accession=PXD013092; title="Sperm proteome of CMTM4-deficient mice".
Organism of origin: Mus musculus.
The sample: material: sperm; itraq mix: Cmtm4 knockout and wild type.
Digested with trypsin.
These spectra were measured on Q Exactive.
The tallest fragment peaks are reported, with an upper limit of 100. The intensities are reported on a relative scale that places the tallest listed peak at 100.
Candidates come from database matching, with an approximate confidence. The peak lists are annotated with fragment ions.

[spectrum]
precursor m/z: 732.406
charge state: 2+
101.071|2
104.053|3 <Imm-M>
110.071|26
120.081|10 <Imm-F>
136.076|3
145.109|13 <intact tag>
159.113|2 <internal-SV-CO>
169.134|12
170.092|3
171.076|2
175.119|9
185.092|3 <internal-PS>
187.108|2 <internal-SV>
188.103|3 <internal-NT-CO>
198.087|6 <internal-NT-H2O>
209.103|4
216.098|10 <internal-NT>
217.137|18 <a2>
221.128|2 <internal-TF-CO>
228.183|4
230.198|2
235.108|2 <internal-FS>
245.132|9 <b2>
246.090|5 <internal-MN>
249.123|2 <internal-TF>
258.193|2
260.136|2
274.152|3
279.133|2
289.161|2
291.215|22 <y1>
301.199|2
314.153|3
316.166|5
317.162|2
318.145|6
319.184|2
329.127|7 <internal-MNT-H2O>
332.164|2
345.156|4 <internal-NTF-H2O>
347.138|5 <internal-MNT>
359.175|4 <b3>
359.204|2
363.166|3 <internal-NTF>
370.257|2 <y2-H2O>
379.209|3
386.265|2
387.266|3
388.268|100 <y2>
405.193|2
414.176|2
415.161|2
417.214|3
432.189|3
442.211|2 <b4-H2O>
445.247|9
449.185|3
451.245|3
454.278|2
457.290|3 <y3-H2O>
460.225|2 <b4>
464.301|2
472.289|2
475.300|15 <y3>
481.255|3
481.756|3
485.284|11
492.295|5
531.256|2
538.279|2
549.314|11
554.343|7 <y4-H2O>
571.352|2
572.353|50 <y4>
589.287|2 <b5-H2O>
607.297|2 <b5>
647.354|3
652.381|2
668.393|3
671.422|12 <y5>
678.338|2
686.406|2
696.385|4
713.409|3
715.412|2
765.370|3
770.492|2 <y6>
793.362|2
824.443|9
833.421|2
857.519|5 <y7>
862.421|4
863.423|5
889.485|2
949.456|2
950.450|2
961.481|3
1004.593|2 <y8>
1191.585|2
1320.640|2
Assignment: IMNTFSVVPSPK(itraq4) (prob. 99%)
PTMs: an iTRAQ 4-plex tag on K12
Matched intensity: 59%
Backbone bonds with an ion: 10 of 11
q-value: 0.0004